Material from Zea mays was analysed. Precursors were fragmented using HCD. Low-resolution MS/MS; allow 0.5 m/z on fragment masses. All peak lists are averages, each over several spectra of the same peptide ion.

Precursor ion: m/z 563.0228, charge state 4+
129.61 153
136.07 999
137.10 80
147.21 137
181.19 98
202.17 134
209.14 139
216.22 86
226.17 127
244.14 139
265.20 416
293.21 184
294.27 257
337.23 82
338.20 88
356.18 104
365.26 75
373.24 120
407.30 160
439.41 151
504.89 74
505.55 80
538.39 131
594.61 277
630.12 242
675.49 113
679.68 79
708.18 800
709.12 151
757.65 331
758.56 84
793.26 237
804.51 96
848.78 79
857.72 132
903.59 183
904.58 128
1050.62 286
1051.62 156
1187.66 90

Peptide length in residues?
19 amino acid residues.

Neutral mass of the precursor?
2248.062 Da, obtained as 4 × (m/z − 1.00728).

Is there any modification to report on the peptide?
No, none to report.

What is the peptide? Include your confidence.
YENEEAVGVAHFVEHMLFK
Reliability: 0.99

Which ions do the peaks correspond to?
136.07	Y immonium
147.21	y1
265.20	a2
293.21	b2
294.27	y2
338.20	y5(2+)
407.30	y3
505.55	y13(3+)
538.39	y4
594.61	y9(2+)
630.12	y10(2+)
675.49	y5
679.68	y11(2+)
708.18	y12(2+)
757.65	y13(2+)
793.26	y14(2+)
804.51	y6
848.78	y15-H2O(2+)
857.72	y15(2+)
903.59	y7
904.58	y7 isotope
1050.62	y8
1051.62	y8 isotope
1187.66	y9

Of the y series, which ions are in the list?
y1, y2, y3, y4, y5, y6, y7, y8, y9, y10, y11, y12, y13, y14 and y15.

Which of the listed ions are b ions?
b2.